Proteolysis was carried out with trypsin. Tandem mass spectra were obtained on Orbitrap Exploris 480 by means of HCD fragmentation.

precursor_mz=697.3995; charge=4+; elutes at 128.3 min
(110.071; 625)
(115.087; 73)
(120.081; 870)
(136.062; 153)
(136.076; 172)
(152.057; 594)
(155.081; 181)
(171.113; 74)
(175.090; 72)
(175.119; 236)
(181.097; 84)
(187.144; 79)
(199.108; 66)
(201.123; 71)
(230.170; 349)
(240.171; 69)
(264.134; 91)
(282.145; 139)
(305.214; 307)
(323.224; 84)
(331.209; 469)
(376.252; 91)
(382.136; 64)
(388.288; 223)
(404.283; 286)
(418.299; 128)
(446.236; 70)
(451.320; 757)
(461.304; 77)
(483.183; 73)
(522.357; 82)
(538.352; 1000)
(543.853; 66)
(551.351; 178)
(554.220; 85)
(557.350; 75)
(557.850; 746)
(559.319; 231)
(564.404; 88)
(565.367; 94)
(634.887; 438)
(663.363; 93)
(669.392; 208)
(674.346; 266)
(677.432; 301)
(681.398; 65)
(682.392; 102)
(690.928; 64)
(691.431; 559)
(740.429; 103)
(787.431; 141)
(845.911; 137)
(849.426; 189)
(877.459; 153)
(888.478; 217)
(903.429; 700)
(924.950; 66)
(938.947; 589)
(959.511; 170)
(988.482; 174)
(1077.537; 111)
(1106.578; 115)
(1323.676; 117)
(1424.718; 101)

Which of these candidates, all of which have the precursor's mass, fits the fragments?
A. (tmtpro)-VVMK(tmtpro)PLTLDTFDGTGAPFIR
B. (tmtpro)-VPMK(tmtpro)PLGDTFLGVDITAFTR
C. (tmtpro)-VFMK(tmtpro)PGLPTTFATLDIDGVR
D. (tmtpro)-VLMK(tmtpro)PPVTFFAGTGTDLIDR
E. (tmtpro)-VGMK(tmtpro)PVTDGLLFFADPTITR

The answer is C.

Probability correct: 99%
Fragment annotation: imm(F) (120.08); y1 (175.12); cleaved tag (305.21); y3 (331.21); b1 (404.28); y4 (446.24); b2 (551.35); b4++ (557.85); y5 (559.32); b6++ (634.89); y6 (674.35); b3 (682.39); b7++ (691.43); y7 (787.43); y8 (888.48); y9 (959.51); y10 (1106.58)
Likely co-fragmented peptide: (tmtpro)-ATGEADVEFVTHEDAVAAMSK(tmtpro)/4 at m/z 697.36, with y1 (451.32); y2 (538.35); b4 (663.36); y3 (669.39); y4 (740.43); b6 (849.43); b8 (1077.54); b10 (1323.68); b11 (1424.72)